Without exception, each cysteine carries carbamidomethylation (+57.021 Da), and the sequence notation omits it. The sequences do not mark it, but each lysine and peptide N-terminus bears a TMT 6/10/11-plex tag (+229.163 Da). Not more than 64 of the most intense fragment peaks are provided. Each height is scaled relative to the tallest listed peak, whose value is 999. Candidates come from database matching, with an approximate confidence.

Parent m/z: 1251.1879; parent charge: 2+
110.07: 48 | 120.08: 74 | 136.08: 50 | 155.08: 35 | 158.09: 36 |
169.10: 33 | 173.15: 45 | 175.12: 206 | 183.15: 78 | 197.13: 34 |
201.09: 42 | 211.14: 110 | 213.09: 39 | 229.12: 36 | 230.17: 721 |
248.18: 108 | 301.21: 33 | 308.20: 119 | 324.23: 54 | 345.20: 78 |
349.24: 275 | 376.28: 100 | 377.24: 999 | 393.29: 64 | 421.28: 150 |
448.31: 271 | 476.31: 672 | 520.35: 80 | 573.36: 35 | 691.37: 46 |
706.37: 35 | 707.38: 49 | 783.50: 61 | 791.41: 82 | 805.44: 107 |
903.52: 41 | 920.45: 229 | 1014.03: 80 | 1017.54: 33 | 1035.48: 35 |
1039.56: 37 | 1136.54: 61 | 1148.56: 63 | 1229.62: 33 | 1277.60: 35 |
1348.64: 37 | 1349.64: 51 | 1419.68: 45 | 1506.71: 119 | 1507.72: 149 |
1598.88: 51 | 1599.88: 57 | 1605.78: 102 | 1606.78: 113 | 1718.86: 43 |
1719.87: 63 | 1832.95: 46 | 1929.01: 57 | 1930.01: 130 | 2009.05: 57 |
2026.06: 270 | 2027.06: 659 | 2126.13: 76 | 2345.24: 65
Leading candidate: FVPPLIVSAAEIDEALAMTER
ID confidence: 99%
Other contenders: none found
Modified residues: only the fixed ones | Calculated mass: 2500.3450 Da | Precursor mass error: +6.5 ppm | Intensity explained: 72% | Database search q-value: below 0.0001
Explained peaks:
377.24 → b1
230.17 → intact tag
476.31 → b2
349.24 → a1
448.31 → a2
2026.06 → y19
920.45 → y8
175.12 → y1
421.28 → PPLI internal
1507.72 → y14 M+1
1930.01 → y18 M+1
308.20 → PPL internal
1506.71 → y14
1606.78 → y15 M+1
211.14 → PL internal
1605.78 → y15
791.41 → y7
520.35 → PPLIV internal
183.15 → PL-CO internal
120.08 → F immonium
1719.87 → y16 M+1
1148.56 → y10
783.50 → b5
1929.01 → y18
324.23 → PLI internal
1349.64 → y12 M+1
1419.68 → y13
1718.86 → y16
201.09 → AE internal
1348.64 → y12
229.12 → ID internal
158.09 → y1-NH3
1035.48 → y9
573.36 → b3
1277.60 → y11
197.13 → VP internal

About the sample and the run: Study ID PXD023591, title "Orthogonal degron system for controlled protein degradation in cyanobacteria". The sample originates from Synechococcus elongatus PCC 7942 = FACHB-805. Experimental condition: strain: PCC 7942; method: TMT labelling, nanoLC-MS/MS Q Exactive HF-X, HCD DDA; mixed conditions: uninduced, 2 h induced, 4 h induced degron system (3 replicates each). The digestion used trypsin.